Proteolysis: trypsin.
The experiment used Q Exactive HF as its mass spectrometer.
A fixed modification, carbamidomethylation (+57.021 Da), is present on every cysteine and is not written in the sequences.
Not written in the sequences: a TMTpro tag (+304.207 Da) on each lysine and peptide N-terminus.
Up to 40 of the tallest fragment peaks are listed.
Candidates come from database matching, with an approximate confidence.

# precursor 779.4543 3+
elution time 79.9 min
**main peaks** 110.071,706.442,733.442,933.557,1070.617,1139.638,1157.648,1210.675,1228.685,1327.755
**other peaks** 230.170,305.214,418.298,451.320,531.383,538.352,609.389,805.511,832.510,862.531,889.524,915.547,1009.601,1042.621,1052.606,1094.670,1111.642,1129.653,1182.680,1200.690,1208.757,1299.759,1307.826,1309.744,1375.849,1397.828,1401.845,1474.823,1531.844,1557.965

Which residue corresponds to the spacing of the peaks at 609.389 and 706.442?
It works out to 97.053, which fits proline (P) (residue mass 97.053).

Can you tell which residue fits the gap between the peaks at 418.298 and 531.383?
A gap of 113.085 fits leucine or isoleucine (L/I), residue mass 113.084.

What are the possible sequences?
1. ILSDVTHSAVFGVPASK, probability 99%

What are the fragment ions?
451.320: y1+
538.352: y2+
609.389: y3+
706.442: y4+
805.511: y5+
862.531: y6+
1009.601: y7+
418.298: b1+
531.383: b2+
733.442: b4+
832.510: b5+
933.557: b6+
1070.617: b7+
1157.648: b8+
1228.685: b9+
1327.755: b10+
1474.823: b11+
1531.844: b12+
915.547: b6-H2O+
1052.606: b7-H2O+
1139.638: b8-H2O+
1210.675: b9-H2O+
1309.744: b10-H2O+
1042.621: a7+
1129.653: a8+
1200.690: a9+
1299.759: a10+
110.071: H immonium
305.214: tag ion

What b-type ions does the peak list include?
b1, b2, b4, b5, b6, b7, b8, b9, b10, b11 and b12.

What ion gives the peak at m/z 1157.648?
The ion b8+ accounts for m/z 1157.648: the first 8 residues (ILSDVTHS), charge 1+.

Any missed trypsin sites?
The peptide contains none.